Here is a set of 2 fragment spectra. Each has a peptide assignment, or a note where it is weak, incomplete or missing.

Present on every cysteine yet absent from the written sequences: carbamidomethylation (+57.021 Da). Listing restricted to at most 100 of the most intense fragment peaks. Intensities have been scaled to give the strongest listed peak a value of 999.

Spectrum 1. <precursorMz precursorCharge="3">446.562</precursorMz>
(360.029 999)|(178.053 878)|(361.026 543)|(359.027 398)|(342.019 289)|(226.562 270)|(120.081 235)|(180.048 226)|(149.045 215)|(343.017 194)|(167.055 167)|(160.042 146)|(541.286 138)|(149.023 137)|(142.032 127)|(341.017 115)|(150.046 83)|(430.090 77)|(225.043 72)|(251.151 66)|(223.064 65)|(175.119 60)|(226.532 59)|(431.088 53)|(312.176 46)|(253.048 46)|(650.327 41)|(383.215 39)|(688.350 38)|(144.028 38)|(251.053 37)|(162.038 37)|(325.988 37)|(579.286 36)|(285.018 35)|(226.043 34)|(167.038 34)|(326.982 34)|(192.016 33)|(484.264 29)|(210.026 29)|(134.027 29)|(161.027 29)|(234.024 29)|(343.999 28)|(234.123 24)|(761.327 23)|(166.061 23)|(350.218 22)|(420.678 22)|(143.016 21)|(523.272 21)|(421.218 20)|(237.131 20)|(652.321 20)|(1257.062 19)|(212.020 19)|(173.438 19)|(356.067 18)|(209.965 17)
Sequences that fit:
* IHVNDAFGTAHR (45%)
* LHVNDAFGTAHR (45%)
Mass alone cannot separate the I and L versions.
Fragment annotation, assuming the first: 120.08 imm F, 175.12 y1, 234.12 y4-NH3++, 251.15 b2, 312.18 y2, 350.22 b3, 383.22 y3, 484.26 y4, 523.27 y5-H2O, 541.29 y5, 579.29 b5, 650.33 b6, 688.35 y6

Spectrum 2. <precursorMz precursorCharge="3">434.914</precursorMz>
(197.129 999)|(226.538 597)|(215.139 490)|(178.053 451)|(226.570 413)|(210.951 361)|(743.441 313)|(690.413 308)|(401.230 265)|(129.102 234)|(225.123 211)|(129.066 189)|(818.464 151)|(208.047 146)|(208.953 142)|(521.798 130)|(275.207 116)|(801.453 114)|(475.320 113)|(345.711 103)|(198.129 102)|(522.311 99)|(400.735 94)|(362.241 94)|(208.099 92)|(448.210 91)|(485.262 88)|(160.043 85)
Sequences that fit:
* EIELQSQLSKK (99%)
Calculated mass: 1301.7191 Da
Explained intensity: 38%
Protein match: Keratin, type I cytoskeletal 9 (KRT9, P35527)
Protein positions: 381-391
Fragment annotation: 129.10 y1-H2O, 215.14 a2, 225.12 b2-H2O, 275.21 y2, 345.71 y6++, 362.24 y3, 400.74 y7-H2O++, 401.23 y7-NH3++, 475.32 y4, 485.26 b4, 521.80 y9-H2O++, 690.41 y6, 801.45 y7-NH3, 818.46 y7

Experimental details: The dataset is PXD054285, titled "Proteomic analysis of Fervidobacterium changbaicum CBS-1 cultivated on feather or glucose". The biological source of the sample is Fervidobacterium changbaicum. Comparative shotgun proteomics of the thermophilic bacterium Fervidobacterium changbaicum CBS-1 grown anaerobically on chicken feather or glucose as sole carbon source. Cellular proteome and exoproteome were analysed to find enzymes involved in feather keratin degradation. Cleavage enzyme: trypsin. Instrument of acquisition: Orbitrap Exploris 480.